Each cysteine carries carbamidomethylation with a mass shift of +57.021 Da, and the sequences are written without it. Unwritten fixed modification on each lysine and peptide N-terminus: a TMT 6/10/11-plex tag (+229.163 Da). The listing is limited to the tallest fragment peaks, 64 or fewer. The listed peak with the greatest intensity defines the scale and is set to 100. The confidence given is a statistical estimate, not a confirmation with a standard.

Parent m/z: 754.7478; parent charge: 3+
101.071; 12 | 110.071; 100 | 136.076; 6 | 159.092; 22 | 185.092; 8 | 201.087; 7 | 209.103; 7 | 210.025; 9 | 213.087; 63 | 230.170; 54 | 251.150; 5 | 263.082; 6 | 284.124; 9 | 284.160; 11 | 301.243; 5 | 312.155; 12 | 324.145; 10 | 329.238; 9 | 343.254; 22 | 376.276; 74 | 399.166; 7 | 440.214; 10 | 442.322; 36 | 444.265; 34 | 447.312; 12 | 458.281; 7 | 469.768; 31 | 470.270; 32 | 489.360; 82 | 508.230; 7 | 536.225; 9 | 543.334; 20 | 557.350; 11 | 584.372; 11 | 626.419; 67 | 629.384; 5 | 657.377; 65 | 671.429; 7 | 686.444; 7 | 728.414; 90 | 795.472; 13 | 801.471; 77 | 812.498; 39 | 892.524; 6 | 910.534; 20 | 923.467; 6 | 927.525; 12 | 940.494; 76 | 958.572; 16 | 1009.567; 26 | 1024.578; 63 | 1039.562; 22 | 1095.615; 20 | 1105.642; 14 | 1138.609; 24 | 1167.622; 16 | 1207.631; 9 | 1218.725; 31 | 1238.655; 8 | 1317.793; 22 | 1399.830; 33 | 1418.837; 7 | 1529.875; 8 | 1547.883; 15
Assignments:
| m/z | ion |
|---|---|
| 376.276 | y1+ +K |
| 489.360 | y2+ +L |
| 626.419 | y3+ +H |
| 812.498 | y4+ +W |
| 927.525 | y5+ +D |
| 1024.578 | y6+ +P |
| 1095.615 | y7+ +A |
| 329.238 | b1+ +V |
| 444.265 | b2+ +D |
| 543.334 | b3+ +V |
| 657.377 | b4+ +N |
| 728.414 | b5+ +A |
| 940.494 | b7+ +PD |
| 1039.562 | b8+ +V |
| 1167.622 | b9+ +Q |
| 1238.655 | b10+ +A |
| 795.472 | y4-NH3+ |
| 923.467 | b7-NH3+ |
| 301.243 | a1+ |
| 629.384 | a4+ |
| 185.092 | int PD-CO |
| 213.087 | int PD |
| 251.150 | int HL |
| 284.124 | int APD |
| 312.155 | int PDV |
| 324.145 | int WH |
| 399.166 | int PDW |
| 440.214 | int PDVQ |
| 536.225 | int PDWH |
| 101.071 | imm(Q) |
| 110.071 | imm(H) |
| 159.092 | imm(W) |
| 230.170 | tag ion |
Top hit: VDVNAPDVQAPDWHLK
Estimated probability: 0.99
Not ruled out: -
Mods: only the fixed ones
Theoretical neutral mass: 2261.2210 Da
Matched intensity: 66%
Bond coverage: 14 of 15
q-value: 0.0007
Source protein: Neuroblast differentiation-associated protein AHNAK (AHNAK, Q09666)
Species: Homo sapiens
Neutral mass: 2261.222 Da
Residues the ladder does not order: P6-D7

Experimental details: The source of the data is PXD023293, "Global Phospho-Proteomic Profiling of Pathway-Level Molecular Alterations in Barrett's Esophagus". Sample origin: Homo sapiens. Sample conditions: material: esophageal biopsy; multiplexed: Barrett's esophagus, paired adjacent normal and non-Barrett's control biopsies. Protein digestion was performed with trypsin. The mass spectrometer used for acquisition was Q Exactive HF-X. Multiply charged fragments may be listed at their singly charged m/z, since the data were charge-deconvoluted.